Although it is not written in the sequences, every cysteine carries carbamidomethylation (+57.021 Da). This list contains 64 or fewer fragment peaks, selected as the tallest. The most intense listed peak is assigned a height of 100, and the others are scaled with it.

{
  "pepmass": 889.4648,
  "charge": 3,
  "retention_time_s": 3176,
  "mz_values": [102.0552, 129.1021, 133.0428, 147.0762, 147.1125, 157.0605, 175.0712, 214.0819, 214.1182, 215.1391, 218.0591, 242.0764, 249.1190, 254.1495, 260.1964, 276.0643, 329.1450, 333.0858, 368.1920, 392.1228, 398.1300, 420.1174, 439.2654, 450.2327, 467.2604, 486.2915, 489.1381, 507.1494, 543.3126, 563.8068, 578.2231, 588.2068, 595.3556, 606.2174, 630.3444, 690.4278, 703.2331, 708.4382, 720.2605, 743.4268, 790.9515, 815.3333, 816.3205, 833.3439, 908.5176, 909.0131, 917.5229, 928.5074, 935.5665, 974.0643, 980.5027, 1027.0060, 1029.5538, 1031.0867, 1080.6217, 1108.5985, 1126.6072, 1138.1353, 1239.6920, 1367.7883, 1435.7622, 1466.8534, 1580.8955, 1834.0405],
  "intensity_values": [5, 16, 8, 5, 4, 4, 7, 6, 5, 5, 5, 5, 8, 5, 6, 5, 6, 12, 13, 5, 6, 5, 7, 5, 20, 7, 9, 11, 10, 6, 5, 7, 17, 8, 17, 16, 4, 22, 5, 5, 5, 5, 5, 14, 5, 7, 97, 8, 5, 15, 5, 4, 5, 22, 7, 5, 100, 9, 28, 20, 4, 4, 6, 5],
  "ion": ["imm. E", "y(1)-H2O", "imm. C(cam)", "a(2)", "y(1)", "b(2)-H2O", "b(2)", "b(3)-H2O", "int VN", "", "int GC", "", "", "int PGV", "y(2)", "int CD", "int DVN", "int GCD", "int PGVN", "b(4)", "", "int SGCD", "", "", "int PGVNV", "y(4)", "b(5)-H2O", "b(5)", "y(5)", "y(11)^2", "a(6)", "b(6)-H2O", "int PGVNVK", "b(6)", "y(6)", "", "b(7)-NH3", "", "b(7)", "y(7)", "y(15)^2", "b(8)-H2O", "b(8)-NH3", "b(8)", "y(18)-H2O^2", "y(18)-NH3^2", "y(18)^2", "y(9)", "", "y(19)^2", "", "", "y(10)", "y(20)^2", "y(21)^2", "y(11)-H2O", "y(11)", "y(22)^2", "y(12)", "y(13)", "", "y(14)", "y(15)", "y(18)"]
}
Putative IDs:
1. SSGCDVNLPGVNVKLPTGQISGPEIK, high
Calculated monoisotopic mass: 2665.3745 Da
Bond coverage: 19 of 25
Source protein: Neuroblast differentiation-associated protein AHNAK (AHNAK, Q09666)
Species: Homo sapiens
Residues the ladder does not order: G3-C4, P9-V11, G18-Q19, P23-E24

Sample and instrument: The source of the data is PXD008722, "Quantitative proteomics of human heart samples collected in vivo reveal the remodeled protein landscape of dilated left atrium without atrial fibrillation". Sampled organism(s): Homo sapiens. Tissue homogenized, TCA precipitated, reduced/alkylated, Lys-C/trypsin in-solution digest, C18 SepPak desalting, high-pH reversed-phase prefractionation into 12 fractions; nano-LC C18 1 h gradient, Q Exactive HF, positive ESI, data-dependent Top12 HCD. Experimental condition: material: right atrium biopsy; clinical group: mitral valve regurgitation; fraction: 4. enzyme=trypsin. Fragmentation mode: HCD.